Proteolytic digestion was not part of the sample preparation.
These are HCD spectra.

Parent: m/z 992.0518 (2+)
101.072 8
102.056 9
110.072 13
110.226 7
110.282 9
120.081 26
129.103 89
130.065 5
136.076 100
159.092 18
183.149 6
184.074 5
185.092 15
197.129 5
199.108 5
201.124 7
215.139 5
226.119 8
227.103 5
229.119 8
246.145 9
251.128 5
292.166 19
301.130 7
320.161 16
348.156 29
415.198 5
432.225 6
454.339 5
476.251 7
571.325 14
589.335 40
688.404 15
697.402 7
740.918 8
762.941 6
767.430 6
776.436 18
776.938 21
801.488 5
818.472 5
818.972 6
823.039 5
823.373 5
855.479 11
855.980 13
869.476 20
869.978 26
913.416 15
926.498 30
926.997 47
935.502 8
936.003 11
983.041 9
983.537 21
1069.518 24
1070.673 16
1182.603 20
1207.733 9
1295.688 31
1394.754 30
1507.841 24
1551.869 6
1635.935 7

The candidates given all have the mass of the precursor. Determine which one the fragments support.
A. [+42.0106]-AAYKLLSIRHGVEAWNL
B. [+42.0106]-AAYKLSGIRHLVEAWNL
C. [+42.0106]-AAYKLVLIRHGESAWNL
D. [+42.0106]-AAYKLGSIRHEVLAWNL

Best fit: C

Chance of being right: 0.99
Peak identities: 102.056 = E immonium | 110.072 = H immonium | 136.076 = Y immonium | 159.092 = W immonium | 185.092 = b2 | 229.119 = y2-NH3 | 246.145 = y2 | 292.166 = int. YK | 301.130 = int. WN | 320.161 = a3 | 348.156 = b3 | 415.198 = y3-NH3 | 432.225 = y3 | 454.339 = int. KLVL | 476.251 = b4 | 571.325 = b5-H2O | 589.335 = b5 | 688.404 = b6 | 697.402 = b12++ | 740.918 = b13++ | 767.430 = b14-H2O++ | 776.436 = b14++ | 776.938 = b14++ M+1 | 801.488 = b7 | 818.472 = y14++ | 818.972 = y14++ M+1 | 869.476 = b15++ | 869.978 = b15++ M+1 | 913.416 = y8 | 926.498 = b16++ | 926.997 = b16++ M+1 | 983.041 = p-H2O++ | 983.537 = p-NH3++ | 1069.518 = y9 | 1070.673 = b9 | 1182.603 = y10 | 1207.733 = b10 | 1295.688 = y11 | 1394.754 = y12 | 1507.841 = y13 | 1551.869 = b14 | 1635.935 = y14